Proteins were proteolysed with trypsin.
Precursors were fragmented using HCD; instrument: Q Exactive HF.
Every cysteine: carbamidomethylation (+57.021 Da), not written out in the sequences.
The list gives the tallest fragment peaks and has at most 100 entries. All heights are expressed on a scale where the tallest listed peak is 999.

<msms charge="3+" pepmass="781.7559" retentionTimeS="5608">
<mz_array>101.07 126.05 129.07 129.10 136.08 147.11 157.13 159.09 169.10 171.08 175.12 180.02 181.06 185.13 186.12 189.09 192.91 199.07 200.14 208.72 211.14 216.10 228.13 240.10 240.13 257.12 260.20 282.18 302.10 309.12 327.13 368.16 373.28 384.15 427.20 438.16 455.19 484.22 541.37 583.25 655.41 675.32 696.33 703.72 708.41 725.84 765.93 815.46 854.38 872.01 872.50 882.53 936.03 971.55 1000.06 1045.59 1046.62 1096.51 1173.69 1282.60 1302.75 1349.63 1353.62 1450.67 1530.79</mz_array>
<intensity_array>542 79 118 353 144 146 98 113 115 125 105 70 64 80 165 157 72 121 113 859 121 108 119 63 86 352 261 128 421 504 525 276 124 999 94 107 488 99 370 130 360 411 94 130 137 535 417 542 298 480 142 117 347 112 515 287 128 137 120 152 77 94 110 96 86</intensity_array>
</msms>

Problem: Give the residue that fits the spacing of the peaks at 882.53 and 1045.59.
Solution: The residue mass of tyrosine (Y) is 163.06, which matches the gap of 163.06.

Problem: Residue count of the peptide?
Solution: A total of 21 residues.

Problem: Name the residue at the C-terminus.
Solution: K, that is, lysine.

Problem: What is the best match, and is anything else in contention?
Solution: ESQGAQIVDLEKYNLNPALIK
Conf.: 0.99
Also possible: nothing close

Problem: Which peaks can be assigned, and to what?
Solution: 101.07: Q immonium | 129.07: int GA | 129.10: y1-H2O | 136.08: Y immonium | 147.11: y1 | 157.13: int AL-CO | 169.10: int PA | 185.13: int AL | 189.09: a2 | 199.07: b2-H2O | 200.14: int NL-CO | 216.10: int SQ | 228.13: int NL | 257.12: int QGA | 260.20: y2 | 327.13: b3-H2O | 373.28: y3 | 384.15: b4-H2O | 455.19: b5-H2O | 541.37: y5 | 583.25: b6-H2O | 655.41: y6 | 696.33: b7-H2O | 708.41: y12²⁺ | 765.93: y13²⁺ | 815.46: y14²⁺ | 872.01: y15²⁺ | 882.53: y8 | 936.03: y16²⁺ | 971.55: y17²⁺ | 1000.06: y18²⁺ | 1045.59: y9 | 1173.69: y10 | 1302.75: y11
Probably co-isolated: IPAWELYQDICR, 2+, precursor 782.38. Ions: 175.12: y1 | 211.14: b2 | 282.18: b3 | 854.38: y6 | 1096.51: y8 | 1353.62: y10 | 1450.67: y11